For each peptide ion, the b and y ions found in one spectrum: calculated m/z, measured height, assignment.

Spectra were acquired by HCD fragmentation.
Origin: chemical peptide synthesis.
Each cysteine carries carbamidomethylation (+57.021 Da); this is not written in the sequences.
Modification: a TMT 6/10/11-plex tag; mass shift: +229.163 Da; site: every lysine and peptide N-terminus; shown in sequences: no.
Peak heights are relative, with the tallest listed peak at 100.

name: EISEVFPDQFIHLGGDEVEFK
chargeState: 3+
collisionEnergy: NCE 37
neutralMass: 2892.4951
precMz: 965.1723
mass_to_charge: [359.213, 376.276, 472.297, 523.344, 559.329, 652.387, 680.359, 688.371, 736.901, 751.455, 787.440, 836.433, 874.464, 880.498, 892.975, 921.485, 934.508, 980.504, 995.525, 1007.510, 1031.561, 1052.546, 1054.039, 1072.031, 1109.568, 1146.588, 1222.652, 1274.647, 1359.711, 1421.715, 1472.795, 1534.799]
h: [16, 24, 11, 26, 7, 21, 19, 41, 2, 11, 68, 10, 1, 15, 3, 2, 100, 4, 6, 2, 1, 12, 1, 2, 62, 20, 30, 14, 18, 15, 3, 12]
ann: ["b1", "y1", "b2", "y2", "b3", "y3", "y10^2", "b4", "y11^2", "y4", "b5", "b12^2", "y13^2", "y5", "b13^2", "b14^2", "b6", "y15^2", "y6", "b16^2", "b7", "y7", "y16^2", "b17^2", "y8", "b8", "y9", "b9", "y10", "b10", "y11", "b11"]

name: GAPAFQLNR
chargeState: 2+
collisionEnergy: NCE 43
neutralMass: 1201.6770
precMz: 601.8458
mass_to_charge: [175.119, 287.192, 289.162, 358.229, 402.246, 423.235, 455.282, 526.319, 530.305, 673.387, 677.373, 748.410, 801.446, 845.463, 914.530, 916.500]
h: [65, 46, 9, 60, 8, 2, 7, 100, 8, 52, 6, 4, 36, 28, 3, 6]
ann: ["y1", "b1", "y2", "b2", "y3", "y7^2", "b3", "b4", "y4", "b5", "y5", "y6", "b6", "y7", "b7", "y8"]

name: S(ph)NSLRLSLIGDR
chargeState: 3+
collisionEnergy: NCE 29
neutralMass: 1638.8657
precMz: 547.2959
mass_to_charge: [175.119, 347.167, 397.169, 434.218, 460.251, 465.280, 490.760, 521.822, 534.276, 565.338, 573.336, 590.818, 598.244, 622.359, 647.360, 660.367, 675.871, 733.384, 773.452]
h: [100, 15, 21, 44, 20, 23, 11, 42, 9, 14, 12, 14, 9, 57, 14, 20, 7, 55, 20]
ann: ["y1", "y3", "b1", "b5^2", "y4", "y8^2", "b6^2", "y9^2", "b7^2", "y10^2", "y5", "b8^2", "b3", "y11^2", "b9^2", "y6", "b10^2", "b11^2", "y7"]

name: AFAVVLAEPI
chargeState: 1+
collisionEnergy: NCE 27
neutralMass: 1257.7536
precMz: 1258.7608
mass_to_charge: [229.155, 301.207, 448.276, 519.313, 618.381, 717.450, 830.534, 901.571, 1030.613, 1127.666]
h: [1, 2, 3, 9, 26, 40, 39, 41, 100, 3]
ann: ["y2", "b1", "b2", "b3", "b4", "b5", "b6", "b7", "b8", "b9"]

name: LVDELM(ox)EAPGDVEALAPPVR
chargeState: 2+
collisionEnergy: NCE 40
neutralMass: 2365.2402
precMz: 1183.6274
mass_to_charge: [175.119, 343.254, 371.240, 442.323, 468.293, 539.330, 557.350, 652.414, 686.392, 723.451, 799.476, 852.494, 946.512, 951.562, 1066.589, 1075.554, 1123.611, 1146.591, 1220.663, 1291.700, 1420.743]
h: [22, 74, 5, 32, 58, 14, 100, 8, 68, 37, 34, 6, 4, 67, 4, 6, 5, 8, 42, 24, 12]
ann: ["y1", "b1", "y3", "b2", "y4", "y5", "b3", "y6", "b4", "y7", "b5", "y8", "b6", "y9", "y10", "b7", "y11", "b8", "y12", "y13", "y14"]

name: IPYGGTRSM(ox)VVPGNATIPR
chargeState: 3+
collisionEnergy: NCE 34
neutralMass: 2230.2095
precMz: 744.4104
mass_to_charge: [175.119, 272.172, 343.254, 385.256, 413.233, 440.307, 486.303, 487.785, 531.301, 557.341, 603.370, 604.818, 654.353, 660.392, 671.383, 703.887, 707.385, 717.413, 728.405, 780.924, 814.930, 818.461, 825.458, 837.945, 873.464, 896.462, 923.988, 924.526, 944.989, 980.530, 1023.595]
h: [6, 13, 100, 2, 8, 1, 2, 8, 2, 2, 2, 2, 4, 2, 2, 11, 1, 8, 3, 1, 2, 2, 22, 2, 2, 2, 4, 9, 44, 2, 2]
ann: ["y1", "y2", "b1", "y3", "y8^2", "b2", "y4", "b7^2", "b8^2", "y5", "b3", "b9^2", "b10^2", "b4", "y6", "b11^2", "y13^2", "b5", "y7", "b13^2", "y16^2", "b6", "y8", "b14^2", "b15^2", "y17^2", "b16^2", "y9", "y18^2", "b17^2", "y10"]

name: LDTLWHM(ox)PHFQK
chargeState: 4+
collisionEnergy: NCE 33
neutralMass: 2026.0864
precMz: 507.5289
mass_to_charge: [252.671, 326.205, 343.254, 376.276, 390.541, 394.734, 443.261, 452.568, 458.281, 459.571, 498.279, 504.334, 516.779, 523.945, 559.329, 571.797, 585.308, 651.403, 672.413, 678.348, 688.853, 734.890, 788.462, 858.492, 885.514, 995.551, 1142.587]
h: [4, 16, 7, 61, 26, 44, 46, 21, 59, 4, 21, 54, 29, 8, 100, 15, 64, 32, 91, 31, 10, 3, 5, 18, 35, 2, 1]
ann: ["y2^2", "y3^2", "b1", "y1", "y7^3", "y4^2", "y5^2", "y8^3", "b2", "b9^3", "b6^2", "y2", "y6^2", "y10^3", "b3", "b7^2", "y7^2", "y3", "b4", "y8^2", "b9^2", "y9^2", "y4", "b5", "y5", "b6", "b7"]

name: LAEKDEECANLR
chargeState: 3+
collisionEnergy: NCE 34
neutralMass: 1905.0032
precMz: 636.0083
mass_to_charge: [175.119, 288.203, 343.254, 402.246, 414.291, 450.800, 473.283, 508.313, 543.334, 572.834, 633.314, 637.356, 682.346, 717.371, 746.867, 752.890, 762.356, 782.385, 809.911, 866.453, 891.399, 1006.426]
h: [53, 6, 27, 3, 12, 14, 6, 100, 13, 39, 21, 59, 22, 28, 11, 24, 13, 43, 55, 30, 32, 4]
ann: ["y1", "y2", "b1", "y3", "b2", "b4^2", "y4", "b5^2", "b3", "b6^2", "y5", "b7^2", "y9^2", "b8^2", "y10^2", "b9^2", "y6", "y11^2", "b10^2", "b11^2", "y7", "y8"]

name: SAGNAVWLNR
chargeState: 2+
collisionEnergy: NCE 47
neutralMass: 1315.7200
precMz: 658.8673
mass_to_charge: [175.119, 289.162, 317.202, 388.239, 402.246, 445.261, 559.304, 588.325, 630.341, 687.394, 729.409, 758.431, 872.474, 915.489, 929.495, 1000.532]
h: [52, 10, 26, 15, 8, 19, 100, 8, 94, 3, 33, 3, 2, 2, 2, 3]
ann: ["y1", "y2", "b1", "b2", "y3", "b3", "b4", "y4", "b5", "y5", "b6", "y6", "y7", "b7", "y8", "y9"]

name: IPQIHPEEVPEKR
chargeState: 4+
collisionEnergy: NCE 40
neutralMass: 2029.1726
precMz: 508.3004
mass_to_charge: [175.119, 266.692, 343.254, 379.740, 404.898, 409.758, 429.274, 440.307, 450.584, 493.795, 522.806, 532.377, 558.317, 563.316, 568.366, 587.327, 606.843, 636.861, 675.372, 681.450, 731.914, 758.472, 818.509, 857.541, 986.583, 1115.626, 1212.679]
h: [21, 25, 60, 10, 4, 4, 18, 4, 2, 15, 5, 6, 19, 3, 70, 8, 100, 2, 6, 33, 1, 14, 5, 5, 4, 4, 6]
ann: ["y1", "y2^2", "b1", "y4^2", "y8^3", "b5^2", "y5^2", "b2", "y9^3", "y6^2", "b7^2", "y2", "y7^2", "y12^3", "b3", "b8^2", "y8^2", "b9^2", "y9^2", "b4", "y10^2", "y4", "b5", "y5", "y6", "y7", "y8"]

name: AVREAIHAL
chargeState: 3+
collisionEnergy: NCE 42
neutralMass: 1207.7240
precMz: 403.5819
mass_to_charge: [132.102, 203.139, 278.692, 301.207, 340.198, 343.213, 378.732, 400.276, 435.274, 503.803, 685.419, 756.457, 869.541]
h: [29, 8, 24, 17, 2, 70, 100, 15, 30, 5, 14, 20, 5]
ann: ["y1", "y2", "b3^2", "b1", "y3", "b4^2", "b5^2", "b2", "b6^2", "b7^2", "b4", "b5", "b6"]

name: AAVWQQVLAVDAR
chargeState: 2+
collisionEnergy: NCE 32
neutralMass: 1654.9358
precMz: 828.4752
mass_to_charge: [175.119, 246.156, 301.207, 361.183, 372.244, 460.251, 471.313, 531.289, 644.373, 657.392, 743.441, 785.451, 871.500, 913.509, 999.558, 1012.578, 1125.662, 1185.637, 1196.699, 1284.706, 1295.767, 1355.743, 1410.794, 1481.831]
h: [10, 100, 16, 5, 25, 2, 32, 5, 5, 11, 4, 10, 6, 11, 7, 10, 7, 15, 5, 6, 3, 7, 16, 1]
ann: ["y1", "y2", "b1", "y3", "b2", "y4", "b3", "y5", "y6", "b4", "y7", "b5", "y8", "b6", "y9", "b7", "b8", "y10", "b9", "y11", "b10", "y12", "b11", "b12"]

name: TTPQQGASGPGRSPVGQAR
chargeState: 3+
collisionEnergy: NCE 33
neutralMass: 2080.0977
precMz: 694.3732
mass_to_charge: [175.119, 246.156, 331.218, 431.236, 432.266, 512.786, 541.297, 627.357, 648.842, 657.377, 684.365, 712.871, 714.389, 727.881, 825.427, 825.942, 854.452, 875.951, 913.494, 918.482, 954.000, 1000.526]
h: [49, 5, 30, 7, 55, 10, 6, 33, 13, 26, 79, 6, 37, 27, 100, 93, 14, 41, 13, 29, 35, 11]
ann: ["y1", "y2", "b1", "y4", "b2", "y10^2", "y11^2", "y6", "y14^2", "b4", "b12^2", "y15^2", "y7", "b13^2", "y17^2", "b15^2", "b16^2", "y18^2", "b7", "b17^2", "b18^2", "b8"]

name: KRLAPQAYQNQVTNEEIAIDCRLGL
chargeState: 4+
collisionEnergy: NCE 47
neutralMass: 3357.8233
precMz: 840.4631
mass_to_charge: [132.102, 189.123, 302.207, 372.268, 384.925, 408.604, 428.810, 458.309, 462.959, 464.329, 505.645, 512.855, 543.659, 576.885, 586.346, 587.428, 612.403, 618.339, 693.935, 733.366, 743.529, 757.964, 814.985, 846.450, 879.015, 917.487, 927.650, 1030.571, 1159.614, 1223.799, 1288.657, 1386.862]
h: [4, 3, 1, 5, 21, 20, 2, 6, 8, 11, 14, 9, 18, 64, 4, 6, 69, 100, 51, 26, 4, 40, 54, 15, 25, 29, 5, 10, 4, 2, 2, 3]
ann: ["y1", "y2", "y3", "b2^2", "b6^3", "b7^3", "b3^2", "y4", "b8^3", "b4^2", "b9^3", "b5^2", "b10^3", "b6^2", "b11^3", "b1", "b7^2", "y5", "b8^2", "y6", "b2", "b9^2", "b10^2", "y7", "b11^2", "y8", "b4", "y9", "y10", "b7", "y11", "b8"]